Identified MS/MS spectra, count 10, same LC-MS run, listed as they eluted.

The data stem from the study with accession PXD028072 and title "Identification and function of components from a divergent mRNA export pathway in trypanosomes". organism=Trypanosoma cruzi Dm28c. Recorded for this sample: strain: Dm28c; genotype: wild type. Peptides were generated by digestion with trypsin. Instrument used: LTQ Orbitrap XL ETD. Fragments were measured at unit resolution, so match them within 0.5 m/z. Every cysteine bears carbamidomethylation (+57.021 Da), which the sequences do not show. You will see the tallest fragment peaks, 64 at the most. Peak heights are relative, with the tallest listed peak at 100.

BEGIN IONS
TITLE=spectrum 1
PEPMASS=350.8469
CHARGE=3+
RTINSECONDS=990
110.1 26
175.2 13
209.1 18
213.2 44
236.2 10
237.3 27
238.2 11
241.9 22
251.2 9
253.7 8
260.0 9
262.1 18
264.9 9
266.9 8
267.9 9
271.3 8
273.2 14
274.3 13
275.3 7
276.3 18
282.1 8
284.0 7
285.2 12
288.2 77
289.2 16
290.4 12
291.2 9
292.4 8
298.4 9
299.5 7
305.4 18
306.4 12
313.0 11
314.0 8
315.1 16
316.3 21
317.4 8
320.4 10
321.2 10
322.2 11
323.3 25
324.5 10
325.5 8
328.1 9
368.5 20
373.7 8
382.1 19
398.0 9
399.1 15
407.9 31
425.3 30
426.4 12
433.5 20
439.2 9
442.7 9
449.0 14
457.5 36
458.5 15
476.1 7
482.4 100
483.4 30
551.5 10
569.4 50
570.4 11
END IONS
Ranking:
#1 HVNMSGHIR, 99%
Modified residues: none
Cleavages seen: 7 of 8
Neutral mass: 1049.519 Da
Residues whose order the peaks leave open: N3-M4
What each peak is: 482.4 = y4; 288.2 = y2; 569.4 = y5; 213.2 = y3(2+); 457.5 = y8(2+); 407.9 = y7(2+); 483.4 = y4+i; 425.3 = y3; 237.3 = b2; 241.9 = y4(2+) or b4(2+); 175.2 = y1; 285.2 = y5(2+) or b5(2+); 570.4 = y5+i

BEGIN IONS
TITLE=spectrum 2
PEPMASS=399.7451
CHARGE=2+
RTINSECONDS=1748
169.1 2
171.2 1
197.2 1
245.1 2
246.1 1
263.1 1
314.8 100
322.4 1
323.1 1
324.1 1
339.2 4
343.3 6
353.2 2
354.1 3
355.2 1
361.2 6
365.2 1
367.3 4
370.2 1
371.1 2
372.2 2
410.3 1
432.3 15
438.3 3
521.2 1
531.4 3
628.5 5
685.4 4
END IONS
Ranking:
#1 LGPVASVR, 99%
Modified residues: none
Cleavages seen: 5 of 7
Neutral mass: 797.476 Da
Residues whose order the peaks leave open: S6-R8
What each peak is: 314.8 = y6(2+); 432.3 = y4; 361.2 = y3; 628.5 = y6; 367.3 = b4; 685.4 = y7; 339.2 = a4; 531.4 = y5; 438.3 = b5

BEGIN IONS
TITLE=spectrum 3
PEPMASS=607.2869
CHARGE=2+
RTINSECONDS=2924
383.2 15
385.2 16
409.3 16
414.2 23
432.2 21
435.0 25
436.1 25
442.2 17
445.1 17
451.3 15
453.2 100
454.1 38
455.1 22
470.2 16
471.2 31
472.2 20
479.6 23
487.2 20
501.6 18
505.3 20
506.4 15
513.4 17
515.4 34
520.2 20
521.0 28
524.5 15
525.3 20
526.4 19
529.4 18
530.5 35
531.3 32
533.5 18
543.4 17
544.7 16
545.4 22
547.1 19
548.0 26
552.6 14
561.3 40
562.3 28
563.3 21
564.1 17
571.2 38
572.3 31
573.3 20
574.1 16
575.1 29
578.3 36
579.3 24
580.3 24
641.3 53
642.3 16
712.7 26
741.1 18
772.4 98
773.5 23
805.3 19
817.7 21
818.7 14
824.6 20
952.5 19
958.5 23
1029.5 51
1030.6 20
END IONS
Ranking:
#1 AIAWMDSYTR, 98%
Modified residues: none
Cleavages seen: 4 of 9
Neutral mass: 1212.559 Da
Residues whose order the peaks leave open: A1-I2, D6-R10
What each peak is: 772.4 = y6; 641.3 = y5; 1029.5 = y8; 515.4 = y8(2+); 958.5 = y7; 773.5 = y6+i; 1030.6 = y8+i; 442.2 = b4; 642.3 = y5+i

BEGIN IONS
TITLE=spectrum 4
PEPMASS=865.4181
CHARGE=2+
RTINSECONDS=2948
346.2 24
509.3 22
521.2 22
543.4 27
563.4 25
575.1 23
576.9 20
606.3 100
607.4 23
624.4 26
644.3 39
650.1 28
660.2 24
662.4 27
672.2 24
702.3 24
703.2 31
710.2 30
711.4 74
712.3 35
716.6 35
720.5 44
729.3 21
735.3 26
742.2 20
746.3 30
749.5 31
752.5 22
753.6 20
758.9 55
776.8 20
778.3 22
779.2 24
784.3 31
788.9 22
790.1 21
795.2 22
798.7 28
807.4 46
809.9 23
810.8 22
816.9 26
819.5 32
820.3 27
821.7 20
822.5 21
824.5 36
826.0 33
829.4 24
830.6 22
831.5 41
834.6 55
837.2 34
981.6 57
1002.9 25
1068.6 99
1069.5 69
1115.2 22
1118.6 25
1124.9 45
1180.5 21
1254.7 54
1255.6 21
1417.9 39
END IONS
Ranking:
#1 NVVYSVSFNNPYGNR, 99%
Modified residues: none
Cleavages seen: 11 of 14
Neutral mass: 1728.822 Da
Residues whose order the peaks leave open: N1-V2, G13-R15
What each peak is: 606.3 = y5; 1068.6 = y9; 1069.5 = y9+i; 981.6 = y8; 758.9 = y13(2+); 834.6 = y7; 1254.7 = y11; 720.5 = y6; 1417.9 = y12; 749.5 = b7; 662.4 = b6; 563.4 = b5; 346.2 = y3; 607.4 = y5+i; 509.3 = y4; 1255.6 = y11+i

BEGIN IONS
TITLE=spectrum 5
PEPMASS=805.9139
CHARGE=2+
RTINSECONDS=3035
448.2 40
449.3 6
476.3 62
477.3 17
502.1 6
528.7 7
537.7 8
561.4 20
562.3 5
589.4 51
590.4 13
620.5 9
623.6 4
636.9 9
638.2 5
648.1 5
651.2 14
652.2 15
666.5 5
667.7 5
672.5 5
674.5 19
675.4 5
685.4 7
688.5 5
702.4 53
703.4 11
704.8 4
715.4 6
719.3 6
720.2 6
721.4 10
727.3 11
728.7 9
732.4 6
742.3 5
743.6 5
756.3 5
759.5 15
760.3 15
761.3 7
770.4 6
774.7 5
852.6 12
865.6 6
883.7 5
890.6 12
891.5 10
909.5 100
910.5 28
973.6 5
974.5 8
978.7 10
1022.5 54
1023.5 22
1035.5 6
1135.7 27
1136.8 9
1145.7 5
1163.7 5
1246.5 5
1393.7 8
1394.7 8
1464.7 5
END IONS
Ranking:
#1 (-17.03)-QLGGHLIGMTTATEAK, 99%
Modified residues: cyclisation to pyroglutamate on the N-terminus
Cleavages seen: 10 of 15
Neutral mass: 1609.813 Da
Residues whose order the peaks leave open: Q1-G4, T11-A12, T13-E14
What each peak is: 909.5 = y9; 476.3 = b5; 1022.5 = y10; 702.4 = b7; 589.4 = b6; 448.2 = y4; 910.5 = y9+i; 1135.7 = y11; 1023.5 = y10+i; 561.4 = a6; 674.5 = a7; 477.3 = b5+i; 759.5 = b8; 590.4 = b6+i; 890.6 = b9; 852.6 = y8; 721.4 = y7; 636.9 = y12(2+); 620.5 = y6; 1136.8 = y11+i; 1394.7 = b14+i; 1393.7 = b14; 974.5 = b10-17; 685.4 = b7-17; 449.3 = y4+i; 1145.7 = b12-18; 1464.7 = b15; 973.6 = b10-18; 1163.7 = b12

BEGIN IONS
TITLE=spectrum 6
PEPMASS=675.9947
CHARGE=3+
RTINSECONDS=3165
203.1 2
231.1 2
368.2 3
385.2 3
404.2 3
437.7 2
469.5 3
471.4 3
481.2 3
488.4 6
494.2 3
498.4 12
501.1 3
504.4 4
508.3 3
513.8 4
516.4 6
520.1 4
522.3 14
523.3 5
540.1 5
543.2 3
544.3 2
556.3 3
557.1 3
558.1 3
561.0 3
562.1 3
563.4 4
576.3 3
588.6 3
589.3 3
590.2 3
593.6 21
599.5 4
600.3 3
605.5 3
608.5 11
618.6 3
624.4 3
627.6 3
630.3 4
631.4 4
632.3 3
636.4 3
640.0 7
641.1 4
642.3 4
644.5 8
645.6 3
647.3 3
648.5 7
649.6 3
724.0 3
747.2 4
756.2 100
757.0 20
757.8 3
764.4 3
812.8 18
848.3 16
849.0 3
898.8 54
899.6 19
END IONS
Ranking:
#1 TETALPWDHPDSLIGM(+15.99)AR, 90%
Modified residues: oxidation on M16
Cleavages seen: 5 of 17
Neutral mass: 2024.962 Da
Residues whose order the peaks leave open: T1-E2, P6-L13, I14-R18
What each peak is: 756.2 = y13(2+); 898.8 = y16(2+); 812.8 = y14(2+); 848.3 = y15(2+); 498.4 = b5-18 or y13-18(3+); 516.4 = b5; 563.4 = y5; 231.1 = b2; 203.1 = a2

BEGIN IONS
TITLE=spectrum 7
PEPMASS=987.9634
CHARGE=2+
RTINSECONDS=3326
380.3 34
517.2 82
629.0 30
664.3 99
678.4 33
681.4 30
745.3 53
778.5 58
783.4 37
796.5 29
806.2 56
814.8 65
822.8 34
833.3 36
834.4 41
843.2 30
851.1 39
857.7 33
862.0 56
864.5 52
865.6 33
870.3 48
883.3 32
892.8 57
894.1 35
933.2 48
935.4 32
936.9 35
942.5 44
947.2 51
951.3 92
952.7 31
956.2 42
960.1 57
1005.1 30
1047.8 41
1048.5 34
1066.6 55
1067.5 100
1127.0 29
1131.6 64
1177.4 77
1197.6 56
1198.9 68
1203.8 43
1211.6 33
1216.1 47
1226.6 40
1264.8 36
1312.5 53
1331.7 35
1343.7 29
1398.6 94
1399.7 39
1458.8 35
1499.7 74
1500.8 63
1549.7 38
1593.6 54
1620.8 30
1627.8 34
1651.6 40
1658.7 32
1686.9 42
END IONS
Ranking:
#1 YAIQTSNMDSSLFQVDR, 99%
Modified residues: none
Cleavages seen: 7 of 16
Neutral mass: 1973.912 Da
Residues whose order the peaks leave open: Y1-I3, S6-N7, D9-S10, S11-F13, Q14-R17
What each peak is: 664.3 = y5 or b6; 1398.6 = y12; 517.2 = y4; 1499.7 = y13; 1500.8 = y13+i; 778.5 = b7; 1197.6 = y10; 1066.6 = y9; 864.5 = y7; 1399.7 = y12+i; 1458.8 = b13; 1627.8 = y14; 865.6 = y7+i

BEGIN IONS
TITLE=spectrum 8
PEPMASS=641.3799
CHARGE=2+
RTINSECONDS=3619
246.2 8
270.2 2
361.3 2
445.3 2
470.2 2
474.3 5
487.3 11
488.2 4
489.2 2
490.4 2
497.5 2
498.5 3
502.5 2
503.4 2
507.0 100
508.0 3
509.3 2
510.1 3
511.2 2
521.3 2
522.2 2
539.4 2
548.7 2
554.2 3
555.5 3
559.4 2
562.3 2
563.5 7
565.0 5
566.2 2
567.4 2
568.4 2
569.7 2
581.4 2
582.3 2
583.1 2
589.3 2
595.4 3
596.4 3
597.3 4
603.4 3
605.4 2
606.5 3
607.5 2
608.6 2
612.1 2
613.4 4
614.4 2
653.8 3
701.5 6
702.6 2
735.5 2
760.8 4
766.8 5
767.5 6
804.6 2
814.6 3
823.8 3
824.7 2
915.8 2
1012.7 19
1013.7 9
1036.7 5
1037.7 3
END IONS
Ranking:
#1 VGIPTINILDAR, 99%
Modified residues: none
Cleavages seen: 6 of 11
Neutral mass: 1280.745 Da
Residues whose order the peaks leave open: V1-I3, P4-T5, N7-I8, A11-R12
What each peak is: 507.0 = y9(2+); 1012.7 = y9; 1013.7 = y9+i; 246.2 = y2; 701.5 = y6; 1036.7 = b10; 474.3 = y4; 814.6 = y7; 1037.7 = b10+i; 361.3 = y3; 581.4 = b6; 270.2 = b3; 702.6 = y6+i

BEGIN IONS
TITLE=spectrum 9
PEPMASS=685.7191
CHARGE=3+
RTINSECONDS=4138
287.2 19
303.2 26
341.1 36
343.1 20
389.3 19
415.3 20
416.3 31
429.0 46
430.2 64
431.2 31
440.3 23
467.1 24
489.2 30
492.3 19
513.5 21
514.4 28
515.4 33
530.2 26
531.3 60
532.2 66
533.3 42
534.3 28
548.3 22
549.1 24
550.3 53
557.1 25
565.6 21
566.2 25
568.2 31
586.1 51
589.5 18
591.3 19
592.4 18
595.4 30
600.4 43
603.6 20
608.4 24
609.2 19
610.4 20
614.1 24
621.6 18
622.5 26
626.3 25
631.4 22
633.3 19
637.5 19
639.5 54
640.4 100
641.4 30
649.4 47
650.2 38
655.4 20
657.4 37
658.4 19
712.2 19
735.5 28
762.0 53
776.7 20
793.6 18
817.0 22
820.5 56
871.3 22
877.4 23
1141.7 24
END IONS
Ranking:
#1 VAEVSNEALTVIAATAVLQR, 85%
Modified residues: none
Cleavages seen: 7 of 19
Neutral mass: 2054.135 Da
Residues whose order the peaks leave open: V1-N6, E7-I12, A14-T15, Q19-R20
What each peak is: 640.4 = b13-18(2+); 820.5 = b17(2+); 762.0 = b16-18(2+); 649.4 = b13(2+); 600.4 = b6; 515.4 = y4; 416.3 = y3; 735.5 = b15(2+); 303.2 = y2; 614.1 = b12(2+); 877.4 = b18(2+); 548.3 = b11-18(2+); 415.3 = y8(2+)

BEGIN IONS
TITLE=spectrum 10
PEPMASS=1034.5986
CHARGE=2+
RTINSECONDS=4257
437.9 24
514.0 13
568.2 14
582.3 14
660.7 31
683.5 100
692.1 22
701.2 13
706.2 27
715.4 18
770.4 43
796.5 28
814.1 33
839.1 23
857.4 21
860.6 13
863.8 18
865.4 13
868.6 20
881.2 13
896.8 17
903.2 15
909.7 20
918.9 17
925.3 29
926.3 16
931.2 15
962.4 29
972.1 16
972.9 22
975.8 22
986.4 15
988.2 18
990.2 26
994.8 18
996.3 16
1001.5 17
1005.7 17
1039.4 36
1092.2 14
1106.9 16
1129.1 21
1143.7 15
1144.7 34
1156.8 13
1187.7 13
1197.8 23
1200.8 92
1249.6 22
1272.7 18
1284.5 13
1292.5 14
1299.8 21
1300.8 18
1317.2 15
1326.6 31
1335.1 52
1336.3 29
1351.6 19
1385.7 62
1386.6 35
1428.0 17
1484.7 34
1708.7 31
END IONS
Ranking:
#1 VVVSGAAGQVGYALLPLIAGGR, 90%
Modified residues: none
Cleavages seen: 10 of 21
Neutral mass: 2067.183 Da
Residues whose order the peaks leave open: V1-G5, Y12-A13, P16-I18, A19-R22
What each peak is: 683.5 = y7; 1200.8 = y12; 1385.7 = b15; 1386.6 = b15+i; 1484.7 = y15; 814.1 = y17(2+); 1708.7 = b18; 925.3 = b11; 796.5 = y8; 1299.8 = y13; 868.6 = b10; 909.7 = y9; 1300.8 = y13+i; 1272.7 = b14; 1428.0 = y14; 926.3 = b11+i; 1143.7 = y11; 568.2 = y6-18